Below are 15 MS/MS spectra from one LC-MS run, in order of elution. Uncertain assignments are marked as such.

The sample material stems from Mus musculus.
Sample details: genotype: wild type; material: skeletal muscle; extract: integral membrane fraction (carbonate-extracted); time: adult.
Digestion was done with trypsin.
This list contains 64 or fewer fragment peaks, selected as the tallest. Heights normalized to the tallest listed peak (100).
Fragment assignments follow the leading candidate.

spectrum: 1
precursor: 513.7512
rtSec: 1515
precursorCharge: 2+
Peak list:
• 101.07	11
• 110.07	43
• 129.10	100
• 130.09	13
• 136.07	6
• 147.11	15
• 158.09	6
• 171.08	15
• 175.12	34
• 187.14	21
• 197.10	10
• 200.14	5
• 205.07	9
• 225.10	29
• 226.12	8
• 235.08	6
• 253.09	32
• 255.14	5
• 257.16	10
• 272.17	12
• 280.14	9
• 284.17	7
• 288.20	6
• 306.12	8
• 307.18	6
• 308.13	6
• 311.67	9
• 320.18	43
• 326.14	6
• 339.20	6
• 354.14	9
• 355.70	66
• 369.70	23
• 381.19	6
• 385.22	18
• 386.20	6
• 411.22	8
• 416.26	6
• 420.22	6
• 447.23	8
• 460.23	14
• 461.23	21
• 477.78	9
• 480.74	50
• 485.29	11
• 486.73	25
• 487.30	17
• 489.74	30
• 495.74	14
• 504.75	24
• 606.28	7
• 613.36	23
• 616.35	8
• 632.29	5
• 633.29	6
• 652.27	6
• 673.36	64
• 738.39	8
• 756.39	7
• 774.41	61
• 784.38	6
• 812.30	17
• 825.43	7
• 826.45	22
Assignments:
175.12,y1
416.26,y4
487.30,y5
616.35,y6
673.36,y7
774.41,y8
253.09,b2
354.14,b3
158.09,y1-NH3
257.16,y2-NH3
447.23,y9-H2O++
235.08,b2-H2O
225.10,a2
326.14,a3
504.75,precursor-H2O++
110.07,imm H
Top hit: [Formyl]-SHTGEAAAVR
Confidence: medium, 70%
Other contenders: S[Formyl]HTGEAAAVR (very low, 20%)
The peaks do not settle the modification site.
Protein: Bcl-2-like protein 13 (Bcl2l13, P59017)
Protein's organism: Mus musculus

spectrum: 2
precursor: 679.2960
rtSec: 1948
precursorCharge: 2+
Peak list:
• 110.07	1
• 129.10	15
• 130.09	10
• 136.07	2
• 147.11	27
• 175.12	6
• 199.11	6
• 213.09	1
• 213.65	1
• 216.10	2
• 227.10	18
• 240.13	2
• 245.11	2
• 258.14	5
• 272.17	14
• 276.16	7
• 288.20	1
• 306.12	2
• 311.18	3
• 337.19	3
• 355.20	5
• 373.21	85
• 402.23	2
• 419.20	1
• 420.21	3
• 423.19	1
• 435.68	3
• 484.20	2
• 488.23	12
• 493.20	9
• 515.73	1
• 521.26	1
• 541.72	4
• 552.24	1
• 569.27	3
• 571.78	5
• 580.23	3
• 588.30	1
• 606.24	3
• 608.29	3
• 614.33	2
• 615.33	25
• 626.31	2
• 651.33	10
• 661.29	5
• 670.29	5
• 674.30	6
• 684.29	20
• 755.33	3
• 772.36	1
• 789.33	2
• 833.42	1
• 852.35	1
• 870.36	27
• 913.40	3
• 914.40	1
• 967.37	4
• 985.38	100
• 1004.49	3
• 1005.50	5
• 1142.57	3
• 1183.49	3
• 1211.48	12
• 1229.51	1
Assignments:
147.11,y1
276.16,y2
373.21,y3
488.23,y4
674.30,y6
311.18,b3
569.27,b5
684.29,b6
755.33,b7
870.36,b8
435.68,b8++
985.38,b9
493.20,b9++
541.72,b10++
1211.48,b11
606.24,b11++
129.10,y1-H2O
130.09,y1-NH3
258.14,y2-H2O
355.20,y3-H2O
552.24,b5-NH3
852.35,b8-H2O
967.37,b9-H2O
484.20,b9-H2O++
1183.49,a11
670.29,precursor-H2O++
199.11,PE-CO internal
213.09,DP internal
227.10,PE internal
Top hit: PGREEDADDPEK
Confidence: high, 99%
Modified residues: none
Molecular formula: C54H84N16O25
Monoisotopic mass: 1356.5794 Da
Intensity explained: 77%
Backbone bonds with an ion: 8 of 11
Protein: Ryanodine receptor 1 (Ryr1, E9PZQ0)
Protein's organism: Mus musculus

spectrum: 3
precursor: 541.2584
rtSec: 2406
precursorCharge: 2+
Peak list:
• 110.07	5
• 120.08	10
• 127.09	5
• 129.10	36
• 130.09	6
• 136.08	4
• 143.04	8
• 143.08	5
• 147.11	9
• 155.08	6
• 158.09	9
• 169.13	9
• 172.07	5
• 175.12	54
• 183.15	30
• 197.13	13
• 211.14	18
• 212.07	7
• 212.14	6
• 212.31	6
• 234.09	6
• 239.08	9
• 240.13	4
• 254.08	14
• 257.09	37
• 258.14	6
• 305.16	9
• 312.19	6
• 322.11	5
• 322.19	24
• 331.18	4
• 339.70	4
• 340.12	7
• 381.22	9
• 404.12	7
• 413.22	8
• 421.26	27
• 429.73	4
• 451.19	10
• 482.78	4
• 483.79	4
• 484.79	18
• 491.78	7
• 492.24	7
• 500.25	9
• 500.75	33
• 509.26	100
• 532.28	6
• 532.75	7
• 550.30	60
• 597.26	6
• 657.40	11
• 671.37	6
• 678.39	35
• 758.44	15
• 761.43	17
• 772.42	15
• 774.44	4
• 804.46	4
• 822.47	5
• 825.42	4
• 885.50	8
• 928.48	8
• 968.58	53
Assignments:
175.12,y1
322.19,y2
421.26,y3
550.30,y4
678.39,y5
339.70,y5++
413.22,y6++
143.04,b2
257.09,b3
404.12,b4
158.09,y1-NH3
305.16,y2-NH3
761.43,y6-CH4SO
381.22,y6-CH4SO++
239.08,b3-H2O
340.12,b4-CH4SO
597.26,b6-CH4SO
509.26,precursor-CH4SO++
120.08,imm F
Top hit: [Formyl]-GGNM[Oxidation]KEVFR
Confidence: fairly high, 90%
Modified residues: formylation on the N-terminus and oxidation on M4
Molecular formula: C45H72N14O15S
Monoisotopic mass: 1080.5022 Da
Intensity explained: 49%
Backbone bonds with an ion: 7 of 8
Protein: Creatine kinase M-type (Ckm, P07310)
Protein's organism: Mus musculus

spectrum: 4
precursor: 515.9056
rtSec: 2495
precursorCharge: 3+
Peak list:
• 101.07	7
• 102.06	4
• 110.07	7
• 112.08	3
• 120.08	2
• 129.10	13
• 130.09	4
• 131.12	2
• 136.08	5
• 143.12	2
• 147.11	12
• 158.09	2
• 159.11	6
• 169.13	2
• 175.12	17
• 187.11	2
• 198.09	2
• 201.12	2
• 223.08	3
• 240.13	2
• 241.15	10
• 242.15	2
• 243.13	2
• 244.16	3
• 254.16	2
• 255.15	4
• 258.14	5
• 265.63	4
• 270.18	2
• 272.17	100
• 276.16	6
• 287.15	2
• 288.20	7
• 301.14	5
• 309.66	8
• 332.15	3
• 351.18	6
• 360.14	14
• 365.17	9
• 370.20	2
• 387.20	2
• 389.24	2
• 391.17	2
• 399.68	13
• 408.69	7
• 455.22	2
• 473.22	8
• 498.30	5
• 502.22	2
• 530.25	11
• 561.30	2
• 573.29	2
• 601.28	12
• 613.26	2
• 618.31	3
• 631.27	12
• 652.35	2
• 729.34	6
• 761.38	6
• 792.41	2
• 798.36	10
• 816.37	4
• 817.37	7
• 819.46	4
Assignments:
175.12,y1
272.17,y2
387.20,y3
502.22,y4
631.27,y5
817.37,y7
223.08,b2
360.14,b3
473.22,b4
530.25,b5
265.63,b5++
601.28,b6
301.14,b6++
729.34,b7
365.17,b7++
816.37,b8
408.69,b8++
158.09,y1-NH3
254.16,y2-H2O
255.15,y2-NH3
613.26,y5-H2O
455.22,b4-H2O
798.36,b8-H2O
399.68,b8-H2O++
332.15,a3
573.29,a6
159.11,SV-CO internal
187.11,SV internal
242.15,IGA internal
101.07,imm Q
102.06,imm E
110.07,imm H
Top hit: [Formyl]-GHHIGAQSVEDDPR
Confidence: fairly high, 90%
Modified residues: formylation on the N-terminus
Molecular formula: C63H96N22O24
Monoisotopic mass: 1544.6968 Da
Intensity explained: 69%
Backbone bonds with an ion: 12 of 13
Protein: Nebulin (Neb, A0A571BF58)
Protein's organism: Mus musculus

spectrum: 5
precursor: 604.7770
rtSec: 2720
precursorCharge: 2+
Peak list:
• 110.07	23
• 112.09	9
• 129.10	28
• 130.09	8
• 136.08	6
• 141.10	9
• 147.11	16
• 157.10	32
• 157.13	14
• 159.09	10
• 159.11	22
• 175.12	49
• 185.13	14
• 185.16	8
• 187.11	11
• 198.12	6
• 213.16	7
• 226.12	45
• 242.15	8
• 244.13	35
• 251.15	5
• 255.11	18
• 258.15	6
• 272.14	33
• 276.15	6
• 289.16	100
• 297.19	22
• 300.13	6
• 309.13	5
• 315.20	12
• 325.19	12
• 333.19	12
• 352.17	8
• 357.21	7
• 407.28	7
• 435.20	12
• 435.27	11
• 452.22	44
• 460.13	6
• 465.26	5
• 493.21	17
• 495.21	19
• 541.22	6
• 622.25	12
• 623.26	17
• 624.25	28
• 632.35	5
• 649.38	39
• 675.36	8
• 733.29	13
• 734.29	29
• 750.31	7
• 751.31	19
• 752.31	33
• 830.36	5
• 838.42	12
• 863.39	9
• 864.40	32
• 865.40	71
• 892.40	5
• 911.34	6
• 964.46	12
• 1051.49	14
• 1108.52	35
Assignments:
175.12,y1
289.16,y2
452.22,y3
911.34,y7
185.13,b2
435.27,b4
272.14,y2-NH3
435.20,y3-NH3
157.13,a2
407.28,a4
309.13,HGN internal
460.13,HGNC[Trioxidation] internal
110.07,imm H
112.09,imm R-NH3
136.08,imm Y
Top hit: ALLHGNC[Trioxidation]YNR
Confidence: fairly high, 85%
Other contenders: another sequence or form (very low, 15%)
Modified residues: trioxidation on C7
Molecular formula: C49H77N17O17S
Monoisotopic mass: 1207.5404 Da
Intensity explained: 29%
Backbone bonds with an ion: 6 of 9
Protein: Carnitine O-palmitoyltransferase 1, muscle isoform (Cpt1b, Q924X2)
Protein's organism: Mus musculus

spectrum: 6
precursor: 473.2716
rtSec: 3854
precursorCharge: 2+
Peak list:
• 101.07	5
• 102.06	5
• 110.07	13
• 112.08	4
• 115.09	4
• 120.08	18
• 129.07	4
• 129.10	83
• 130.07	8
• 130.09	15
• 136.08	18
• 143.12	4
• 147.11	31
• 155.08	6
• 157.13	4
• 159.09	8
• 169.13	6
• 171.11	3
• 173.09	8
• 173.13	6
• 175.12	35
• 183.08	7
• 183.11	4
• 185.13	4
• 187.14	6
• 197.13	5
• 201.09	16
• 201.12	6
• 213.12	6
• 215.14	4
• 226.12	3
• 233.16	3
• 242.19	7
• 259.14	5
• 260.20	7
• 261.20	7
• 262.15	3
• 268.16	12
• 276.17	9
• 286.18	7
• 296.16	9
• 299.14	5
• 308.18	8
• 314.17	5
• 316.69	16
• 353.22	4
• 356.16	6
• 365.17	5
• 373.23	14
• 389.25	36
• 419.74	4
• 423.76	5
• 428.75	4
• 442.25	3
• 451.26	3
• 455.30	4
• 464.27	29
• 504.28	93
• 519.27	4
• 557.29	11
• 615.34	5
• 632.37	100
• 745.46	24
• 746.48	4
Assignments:
175.12,y1
632.37,y5
316.69,y5++
745.46,y6
373.23,y6++
201.09,b2
314.17,b3
615.34,y5-NH3
308.18,y5-NH3++
183.08,b2-H2O
296.16,b3-H2O
102.06,a1
173.09,a2
286.18,a3
464.27,precursor-H2O++
Top hit: EAIISEKR
Confidence: low, 55%
Other contenders: EAISERIK (very low, 5%); another sequence or form (low, 40%)
More than one sequence is compatible with the scan.

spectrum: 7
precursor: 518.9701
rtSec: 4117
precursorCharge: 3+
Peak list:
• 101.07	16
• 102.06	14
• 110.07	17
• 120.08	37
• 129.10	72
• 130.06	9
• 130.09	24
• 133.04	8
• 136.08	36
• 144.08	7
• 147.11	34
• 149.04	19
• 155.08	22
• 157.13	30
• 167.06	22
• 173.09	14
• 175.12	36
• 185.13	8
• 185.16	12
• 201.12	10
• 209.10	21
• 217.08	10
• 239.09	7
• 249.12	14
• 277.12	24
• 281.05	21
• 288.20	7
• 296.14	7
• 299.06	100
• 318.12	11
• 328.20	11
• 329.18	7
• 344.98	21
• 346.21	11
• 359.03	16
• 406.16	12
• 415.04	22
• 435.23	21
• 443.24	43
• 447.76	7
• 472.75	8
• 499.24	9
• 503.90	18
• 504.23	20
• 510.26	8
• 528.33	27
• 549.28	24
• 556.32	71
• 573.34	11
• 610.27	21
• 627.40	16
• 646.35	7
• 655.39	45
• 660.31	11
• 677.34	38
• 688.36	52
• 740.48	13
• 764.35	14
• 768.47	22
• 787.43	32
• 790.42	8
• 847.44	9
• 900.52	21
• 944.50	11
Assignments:
147.11,y1
346.21,y3
573.34,y5
688.36,y6
787.43,y7
900.52,y8
443.24,b4
556.32,b5
655.39,b6
328.20,b6++
768.47,b7
129.10,y1-H2O
130.09,y1-NH3
201.12,y2-NH3
329.18,y3-NH3
528.33,a5
627.40,a6
740.48,a7
101.07,imm Q
Top hit: RTGQIVLVN[Deamidated]NIQAK
Confidence: fairly high, 90%
Other contenders: RTGQIVLVNN[Deamidated]IQAK (very low, 5%)
The peaks do not settle the modification site.
Modified residues: deamidation on N9
Molecular formula: C67H119N21O21
Monoisotopic mass: 1553.8889 Da
Intensity explained: 40%
Backbone bonds with an ion: 8 of 13
Protein: Dehydrogenase/reductase SDR family member 7C (Dhrs7c, Q8CHS7)
Protein's organism: Mus musculus

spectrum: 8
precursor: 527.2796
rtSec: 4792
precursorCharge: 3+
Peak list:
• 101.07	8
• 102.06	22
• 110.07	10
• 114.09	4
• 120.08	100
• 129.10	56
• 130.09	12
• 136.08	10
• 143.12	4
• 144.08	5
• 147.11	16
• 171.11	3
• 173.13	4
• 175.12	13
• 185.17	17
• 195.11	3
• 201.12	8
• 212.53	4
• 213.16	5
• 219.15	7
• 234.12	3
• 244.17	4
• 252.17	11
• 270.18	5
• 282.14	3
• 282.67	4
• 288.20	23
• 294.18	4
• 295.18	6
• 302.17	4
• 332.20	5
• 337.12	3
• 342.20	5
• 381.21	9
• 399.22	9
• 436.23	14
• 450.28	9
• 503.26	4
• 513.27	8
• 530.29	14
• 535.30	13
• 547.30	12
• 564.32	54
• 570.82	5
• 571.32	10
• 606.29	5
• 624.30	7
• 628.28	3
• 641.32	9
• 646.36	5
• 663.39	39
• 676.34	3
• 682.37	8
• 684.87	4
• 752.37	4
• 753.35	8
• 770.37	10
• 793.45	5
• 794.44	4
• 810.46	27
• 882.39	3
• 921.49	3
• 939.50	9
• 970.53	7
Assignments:
147.11,y1
450.28,y3
564.32,y4
282.67,y4++
663.39,y5
332.20,y5++
810.46,y6
939.50,y7
270.18,b2
399.22,b3
513.27,b4
641.32,b5
770.37,b6
129.10,y1-H2O
130.09,y1-NH3
547.30,y4-NH3
646.36,y5-NH3
921.49,y7-H2O
252.17,b2-H2O
381.21,b3-H2O
624.30,b5-NH3
753.35,b6-NH3
114.09,a1
101.07,imm Q
102.06,imm E
120.08,imm F
Top hit: [Formyl]-LKENQEFVNFRK
Confidence: fairly high, 90%
Modified residues: formylation on the N-terminus
Molecular formula: C71H110N20O21
Monoisotopic mass: 1578.8154 Da
Intensity explained: 64%
Backbone bonds with an ion: 9 of 11
Protein: Protein NipSnap homolog 2 (Nipsnap2, O55126)
Protein's organism: Mus musculus

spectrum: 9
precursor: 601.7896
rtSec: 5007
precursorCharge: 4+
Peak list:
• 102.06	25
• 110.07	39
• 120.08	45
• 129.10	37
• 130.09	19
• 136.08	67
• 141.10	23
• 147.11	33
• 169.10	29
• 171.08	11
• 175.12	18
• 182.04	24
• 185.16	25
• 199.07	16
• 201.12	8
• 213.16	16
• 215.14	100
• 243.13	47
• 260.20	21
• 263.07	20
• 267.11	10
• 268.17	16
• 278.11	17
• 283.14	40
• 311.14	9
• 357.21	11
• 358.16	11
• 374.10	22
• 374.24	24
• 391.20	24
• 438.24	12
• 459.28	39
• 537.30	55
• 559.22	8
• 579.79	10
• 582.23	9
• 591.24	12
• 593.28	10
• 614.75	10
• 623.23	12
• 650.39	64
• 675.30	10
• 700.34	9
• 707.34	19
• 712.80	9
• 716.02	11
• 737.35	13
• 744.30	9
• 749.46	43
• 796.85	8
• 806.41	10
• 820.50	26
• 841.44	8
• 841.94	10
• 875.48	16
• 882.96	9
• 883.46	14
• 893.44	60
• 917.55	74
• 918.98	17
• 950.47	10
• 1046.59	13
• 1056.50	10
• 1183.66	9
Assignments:
147.11,y1
260.20,y2
374.24,y3
537.30,y4
650.39,y5
749.46,y6
820.50,y7
917.55,y8
459.28,y8++
1046.59,y9
841.44,y14++
243.13,b2
358.16,b3
744.30,b12++
129.10,y1-H2O
130.09,y1-NH3
357.21,y3-NH3
215.14,a2
141.10,PA-CO internal
169.10,PA internal
185.16,VL-CO internal
213.16,VL internal
267.11,HE internal
268.17,PAV internal
278.11,YN internal
391.20,LYN internal
102.06,imm E
110.07,imm H
136.08,imm Y
841.94,y14++ isotope
Top hit: IEDMAM[Dioxidation]M[Oxidation]THLHEPAVLYNLK
Confidence: low, 55%
Other contenders: IEDM[Oxidation]AMM[Dioxidation]THLHEPAVLYNLK (very low, 15%); IEDM[Oxidation]AM[Dioxidation]MTHLHEPAVLYNLK (very low, 15%); another sequence or form (very low, 15%)
The peaks do not settle the modification site.

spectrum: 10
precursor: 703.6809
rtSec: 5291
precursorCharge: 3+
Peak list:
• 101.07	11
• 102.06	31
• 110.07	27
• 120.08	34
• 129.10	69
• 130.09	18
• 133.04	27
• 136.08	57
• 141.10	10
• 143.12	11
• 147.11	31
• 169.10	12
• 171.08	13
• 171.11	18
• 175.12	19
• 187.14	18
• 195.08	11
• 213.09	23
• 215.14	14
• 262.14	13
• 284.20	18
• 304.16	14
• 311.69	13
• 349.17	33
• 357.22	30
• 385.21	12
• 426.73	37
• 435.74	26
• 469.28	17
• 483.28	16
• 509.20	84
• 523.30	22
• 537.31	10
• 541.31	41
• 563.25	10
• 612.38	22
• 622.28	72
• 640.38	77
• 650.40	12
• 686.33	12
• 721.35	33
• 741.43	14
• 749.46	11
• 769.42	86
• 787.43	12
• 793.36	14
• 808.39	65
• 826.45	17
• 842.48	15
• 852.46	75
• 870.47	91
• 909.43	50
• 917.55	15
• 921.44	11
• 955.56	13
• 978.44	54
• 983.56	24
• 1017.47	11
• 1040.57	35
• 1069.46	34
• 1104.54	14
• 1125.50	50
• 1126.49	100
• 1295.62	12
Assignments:
147.11,y1
262.14,y2
349.17,y3
509.20,y4
622.28,y5
721.35,y6
808.39,y7
909.43,y8
1069.46,y9
1126.49,y10
357.22,b3
541.31,b5
640.38,b6
769.42,b7
385.21,b7++
870.47,b8
435.74,b8++
983.56,b9
1040.57,b10
129.10,y1-H2O
130.09,y1-NH3
523.30,b5-H2O
311.69,b6-H2O++
852.46,b8-H2O
426.73,b8-H2O++
483.28,b9-H2O++
686.33,b13-NH3++
612.38,a6
842.48,a8
143.12,LG-CO internal
171.11,LG internal
187.14,TL-CO internal
215.14,TL internal
102.06,imm E
133.04,imm C(cam)
Top hit: RSLPSVETLGC[Carbamidomethyl]TSVIC[Carbamidomethyl]SDK
Confidence: high, 99%
Modified residues: carbamidomethylation on C11 and carbamidomethylation on C16
Molecular formula: C86H149N25O32S2
Monoisotopic mass: 2108.0242 Da
Intensity explained: 71%
Backbone bonds with an ion: 15 of 18

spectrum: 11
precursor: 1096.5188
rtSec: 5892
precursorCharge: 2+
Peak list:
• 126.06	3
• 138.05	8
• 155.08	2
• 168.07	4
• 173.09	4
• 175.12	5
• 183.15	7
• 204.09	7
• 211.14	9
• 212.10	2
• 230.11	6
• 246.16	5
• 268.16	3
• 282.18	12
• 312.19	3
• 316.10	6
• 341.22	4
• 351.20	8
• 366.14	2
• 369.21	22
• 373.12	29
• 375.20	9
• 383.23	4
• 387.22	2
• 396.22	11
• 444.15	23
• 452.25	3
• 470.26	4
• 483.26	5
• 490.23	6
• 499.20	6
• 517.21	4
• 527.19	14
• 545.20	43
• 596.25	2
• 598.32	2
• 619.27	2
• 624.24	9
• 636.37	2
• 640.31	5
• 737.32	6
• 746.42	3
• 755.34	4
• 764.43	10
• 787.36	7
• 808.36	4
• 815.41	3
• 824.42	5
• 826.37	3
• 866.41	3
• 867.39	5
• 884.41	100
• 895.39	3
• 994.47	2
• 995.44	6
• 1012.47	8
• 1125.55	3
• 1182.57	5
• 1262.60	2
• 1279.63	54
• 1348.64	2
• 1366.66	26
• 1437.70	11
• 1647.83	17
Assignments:
175.12,y1
246.16,y2
375.20,y3
490.23,y4
619.27,y5
787.36,y7
884.41,y8
1012.47,y9
1125.55,y10
1182.57,y11
1279.63,y12
640.31,y12++
1366.66,y13
1437.70,y14
1647.83,y16
824.42,y16++
316.10,b3
373.12,b4
444.15,b5
545.20,b6
755.34,b8
826.37,b9
867.39,y8-NH3
995.44,y9-NH3
1262.60,y12-NH3
1348.64,y13-H2O
815.41,y16-H2O++
527.19,b6-H2O
624.24,b7-H2O
737.32,b8-H2O
808.36,b9-H2O
895.39,b10-H2O
517.21,a6
155.08,PG internal
173.09,TA internal
183.15,PL-CO internal
211.14,PL internal
212.10,TAG-H2O internal
230.11,TAG internal
268.16,PGL internal
282.18,PLA internal
312.19,TPL internal
369.21,PLAS internal
383.23,ATPL internal
396.22,PGLQ internal
Top hit: C[Pyro-carbamidomethyl]TAGATPLASPGLQPPAEDEAR
Confidence: medium, 70%
Other contenders: another sequence or form (very low, 30%)

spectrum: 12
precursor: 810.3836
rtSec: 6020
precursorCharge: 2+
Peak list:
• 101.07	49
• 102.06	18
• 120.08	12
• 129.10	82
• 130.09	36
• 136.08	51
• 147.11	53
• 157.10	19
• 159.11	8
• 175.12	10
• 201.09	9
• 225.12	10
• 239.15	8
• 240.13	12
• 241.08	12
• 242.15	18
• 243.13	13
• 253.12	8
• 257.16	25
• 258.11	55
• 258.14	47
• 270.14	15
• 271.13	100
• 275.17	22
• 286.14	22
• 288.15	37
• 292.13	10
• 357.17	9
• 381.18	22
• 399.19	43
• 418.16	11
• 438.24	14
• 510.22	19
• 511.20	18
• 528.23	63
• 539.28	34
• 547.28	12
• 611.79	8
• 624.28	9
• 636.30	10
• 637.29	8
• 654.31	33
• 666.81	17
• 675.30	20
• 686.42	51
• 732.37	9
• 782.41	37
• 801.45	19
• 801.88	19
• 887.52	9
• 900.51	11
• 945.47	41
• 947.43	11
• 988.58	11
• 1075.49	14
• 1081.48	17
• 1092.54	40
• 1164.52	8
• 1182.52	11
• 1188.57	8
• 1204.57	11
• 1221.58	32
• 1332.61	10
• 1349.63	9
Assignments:
147.11,y1
275.17,y2
438.24,y3
539.28,y4
654.31,y5
782.41,y6
945.47,y7
1092.54,y8
1221.58,y9
1349.63,y10
271.13,b2
399.19,b3
528.23,b4
675.30,b5
1081.48,b8
1182.52,b9
129.10,y1-H2O
130.09,y1-NH3
257.16,y2-H2O
258.14,y2-NH3
636.30,y5-H2O
637.29,y5-NH3
1332.61,y10-NH3
666.81,y10-NH3++
253.12,b2-H2O
381.18,b3-H2O
510.22,b4-H2O
511.20,b4-NH3
1164.52,b9-H2O
243.13,a2
242.15,LQ internal
258.11,QE internal
292.13,YQ internal
101.07,imm Q
102.06,imm E
120.08,imm F
136.08,imm Y
Top hit: [Formyl]-ELQEFYKDTYQK
Confidence: fairly high, 85%
Other contenders: another sequence or form (very low, 15%)
Modified residues: formylation on the N-terminus
Molecular formula: C74H106N16O25
Monoisotopic mass: 1618.7515 Da
Intensity explained: 74%
Backbone bonds with an ion: 10 of 11
Protein: CD9 antigen (Cd9, P40240)
Protein's organism: Mus musculus

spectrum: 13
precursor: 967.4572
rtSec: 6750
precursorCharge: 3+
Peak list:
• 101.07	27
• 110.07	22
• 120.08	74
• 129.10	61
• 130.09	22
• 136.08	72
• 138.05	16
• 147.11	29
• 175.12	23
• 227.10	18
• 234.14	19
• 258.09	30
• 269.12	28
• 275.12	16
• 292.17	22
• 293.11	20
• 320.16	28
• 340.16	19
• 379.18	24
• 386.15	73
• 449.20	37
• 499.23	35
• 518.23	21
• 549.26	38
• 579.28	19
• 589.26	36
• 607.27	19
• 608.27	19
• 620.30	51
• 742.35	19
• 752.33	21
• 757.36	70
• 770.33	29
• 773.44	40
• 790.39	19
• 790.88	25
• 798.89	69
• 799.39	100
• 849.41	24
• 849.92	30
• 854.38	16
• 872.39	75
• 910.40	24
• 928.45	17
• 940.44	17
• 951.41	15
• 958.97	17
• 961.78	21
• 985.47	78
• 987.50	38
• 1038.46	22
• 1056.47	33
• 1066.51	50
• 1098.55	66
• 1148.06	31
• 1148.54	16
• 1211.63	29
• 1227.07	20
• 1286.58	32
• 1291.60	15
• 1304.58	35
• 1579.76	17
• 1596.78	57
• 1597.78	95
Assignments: -
Top hit: unassigned

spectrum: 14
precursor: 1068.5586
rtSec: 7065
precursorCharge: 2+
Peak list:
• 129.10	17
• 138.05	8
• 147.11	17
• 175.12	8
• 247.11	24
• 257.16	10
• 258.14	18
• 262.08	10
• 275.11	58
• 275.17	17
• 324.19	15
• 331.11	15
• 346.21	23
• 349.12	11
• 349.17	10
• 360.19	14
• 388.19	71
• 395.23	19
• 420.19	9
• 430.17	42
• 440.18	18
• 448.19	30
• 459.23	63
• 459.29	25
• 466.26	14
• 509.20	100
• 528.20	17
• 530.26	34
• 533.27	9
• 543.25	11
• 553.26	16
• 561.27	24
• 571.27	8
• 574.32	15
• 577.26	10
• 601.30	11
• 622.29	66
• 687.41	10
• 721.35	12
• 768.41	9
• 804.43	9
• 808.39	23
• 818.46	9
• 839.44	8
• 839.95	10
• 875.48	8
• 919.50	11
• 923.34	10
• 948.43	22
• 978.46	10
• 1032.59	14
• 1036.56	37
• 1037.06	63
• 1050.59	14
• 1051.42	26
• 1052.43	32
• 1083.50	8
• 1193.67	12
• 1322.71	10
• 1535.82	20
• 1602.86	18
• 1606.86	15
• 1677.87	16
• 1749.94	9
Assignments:
147.11,y1
275.17,y2
346.21,y3
459.29,y4
574.32,y5
687.41,y6
1193.67,y10
1322.71,y11
1535.82,y14
768.41,y14++
1606.86,y15
1677.87,y16
839.44,y16++
275.11,b2
388.19,b3
459.23,b4
530.26,b5
601.30,b6
129.10,y1-H2O
257.16,y2-H2O
258.14,y2-NH3
324.19,b3-CH4SO
395.23,b4-CH4SO
466.26,b5-CH4SO
247.11,a2
360.19,a3
1036.56,precursor-CH4SO++
839.95,y16++ isotope
1037.06,precursor-CH4SO++ isotope
Top hit: [Formyl]-M[Oxidation]VLAAAGGVEHQQLLDLAQK
Confidence: fairly high, 90%
Modified residues: formylation on the N-terminus and oxidation on M1
Molecular formula: C92H154N26O30S
Monoisotopic mass: 2135.1045 Da
Intensity explained: 51%
Backbone bonds with an ion: 13 of 19
Protein: Cytochrome b-c1 complex subunit 1, mitochondrial (Uqcrc1, Q9CZ13)
Protein's organism: Mus musculus

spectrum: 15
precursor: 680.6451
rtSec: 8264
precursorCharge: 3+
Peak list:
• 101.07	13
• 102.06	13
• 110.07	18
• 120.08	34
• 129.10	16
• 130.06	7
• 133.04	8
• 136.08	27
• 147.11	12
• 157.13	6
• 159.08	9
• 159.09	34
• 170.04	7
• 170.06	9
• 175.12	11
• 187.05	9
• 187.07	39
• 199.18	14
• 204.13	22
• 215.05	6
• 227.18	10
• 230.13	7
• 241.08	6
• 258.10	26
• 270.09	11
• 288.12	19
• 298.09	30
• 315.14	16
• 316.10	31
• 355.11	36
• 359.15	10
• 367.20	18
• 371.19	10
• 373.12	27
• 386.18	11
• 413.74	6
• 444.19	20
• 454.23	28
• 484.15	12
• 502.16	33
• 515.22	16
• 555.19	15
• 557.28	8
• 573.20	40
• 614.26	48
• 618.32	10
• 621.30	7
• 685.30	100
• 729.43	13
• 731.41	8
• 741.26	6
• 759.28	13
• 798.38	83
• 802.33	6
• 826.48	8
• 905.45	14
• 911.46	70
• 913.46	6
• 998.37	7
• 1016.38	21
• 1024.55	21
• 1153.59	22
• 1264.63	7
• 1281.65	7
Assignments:
147.11,y1
204.13,y2
367.20,y3
454.23,y4
614.26,y5
685.30,y6
798.38,y7
911.46,y8
1024.55,y9
1153.59,y10
1281.65,y11
215.05,b2
316.10,b3
373.12,b4
502.16,b5
573.20,b6
759.28,b7
1016.38,b9
129.10,y1-H2O
1264.63,y11-NH3
298.09,b3-H2O
355.11,b4-H2O
484.15,b5-H2O
555.19,b6-H2O
741.26,b7-H2O
998.37,b9-H2O
187.05,a2
159.08,TG internal
187.07,GE internal
199.18,IL-CO internal
227.18,IL internal
315.14,WQ internal
359.15,ATGE internal
371.19,QEI internal
386.18,AWQ internal
444.19,WQE internal
515.22,EAWQ internal
557.28,WQEI internal
101.07,imm Q
102.06,imm E
133.04,imm C(cam)
136.08,imm Y
159.09,imm W
Top hit: C[Pyro-carbamidomethyl]ATGEAWQEILLAC[Carbamidomethyl]SYGK
Confidence: medium, 75%
Other contenders: another sequence or form (very low, 25%)